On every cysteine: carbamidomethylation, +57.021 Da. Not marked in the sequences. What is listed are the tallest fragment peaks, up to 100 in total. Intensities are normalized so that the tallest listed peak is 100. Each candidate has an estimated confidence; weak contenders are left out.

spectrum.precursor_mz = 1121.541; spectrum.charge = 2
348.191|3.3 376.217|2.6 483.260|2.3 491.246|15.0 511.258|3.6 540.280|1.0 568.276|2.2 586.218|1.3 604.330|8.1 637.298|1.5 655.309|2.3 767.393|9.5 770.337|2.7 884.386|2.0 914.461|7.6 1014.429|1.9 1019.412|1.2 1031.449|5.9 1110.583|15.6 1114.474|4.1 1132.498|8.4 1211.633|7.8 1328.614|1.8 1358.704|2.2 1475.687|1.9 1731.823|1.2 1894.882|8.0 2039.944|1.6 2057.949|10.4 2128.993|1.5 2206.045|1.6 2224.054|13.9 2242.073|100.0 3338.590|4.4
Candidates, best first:
* LAYYGSDNFTPVFYLN[Deamidated]GATK, 98%
Modified residues: deamidation on N16 | Formula: C106H148N22O32 | Monoisotopic mass: 2241.0630 Da | Intensity explained: 91% | Bond coverage: 15 of 19 | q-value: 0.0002 | From protein: TonB-linked outer membrane protein, SusC/RagA family (SAMN05444388_101374, A0A1M5GE35) | Protein positions: 480-499 | Species: Flavobacterium johnsoniae
Peak identities: 376.217 (y4); 491.246 (y5); 604.330 (y6); 767.393 (y7); 914.461 (y8); 1110.583 (y10); 1211.633 (y11); 1358.704 (y12); 1731.823 (y16); 1894.882 (y17); 2057.949 (y18); 2128.993 (y19); 348.191 (b3); 511.258 (b4); 568.276 (b5); 655.309 (b6); 770.337 (b7); 884.386 (b8); 1031.449 (b9); 1132.498 (b10); 1328.614 (b12); 1475.687 (b13); 2039.944 (y18-H2O); 637.298 (b6-H2O); 1014.429 (b9-NH3); 1114.474 (b10-H2O); 483.260 (a4); 540.280 (a5); 2242.073 (precursor)

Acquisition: Source species: Flavobacterium johnsoniae. Recorded for this sample: medium: CYE medium. Digestion of the proteins employed trypsin. The data come from timsTOF Pro.